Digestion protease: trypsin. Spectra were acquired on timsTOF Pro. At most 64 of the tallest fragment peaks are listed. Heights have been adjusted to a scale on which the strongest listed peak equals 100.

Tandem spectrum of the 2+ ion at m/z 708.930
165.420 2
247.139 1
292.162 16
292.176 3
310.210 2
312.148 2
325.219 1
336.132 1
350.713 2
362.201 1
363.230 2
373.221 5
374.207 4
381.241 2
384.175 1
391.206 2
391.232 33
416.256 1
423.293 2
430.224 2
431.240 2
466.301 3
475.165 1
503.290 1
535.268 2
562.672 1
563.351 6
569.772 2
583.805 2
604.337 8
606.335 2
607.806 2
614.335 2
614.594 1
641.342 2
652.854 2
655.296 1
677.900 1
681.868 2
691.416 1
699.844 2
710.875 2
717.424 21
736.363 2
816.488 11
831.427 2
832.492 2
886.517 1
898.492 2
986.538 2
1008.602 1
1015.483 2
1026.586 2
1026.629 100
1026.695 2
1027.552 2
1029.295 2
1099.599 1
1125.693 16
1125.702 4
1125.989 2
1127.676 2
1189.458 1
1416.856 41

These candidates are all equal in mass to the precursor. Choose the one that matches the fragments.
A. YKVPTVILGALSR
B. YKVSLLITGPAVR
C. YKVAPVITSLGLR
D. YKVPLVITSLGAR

Result: D, YKVPLVITSLGAR. Matched b and y ions: 6 for A, 5 for B, 5 for C and 10 for D.

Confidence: 99%
Identified fragments: b2 = 292.16, int(VPL) = 310.21, int(KVP) = 325.22, a3 = 363.23, b3-H2O = 373.22, b3-NH3 = 374.21, b3 = 391.23, y4 = 416.26, int(PLVI) = 423.29, y5 = 503.29, y11(2+) = 563.35, y6 = 604.34, y7 = 717.42, y8 = 816.49, y10-H2O = 1008.60, y10 = 1026.63, y11 = 1125.70, precursor = 1416.86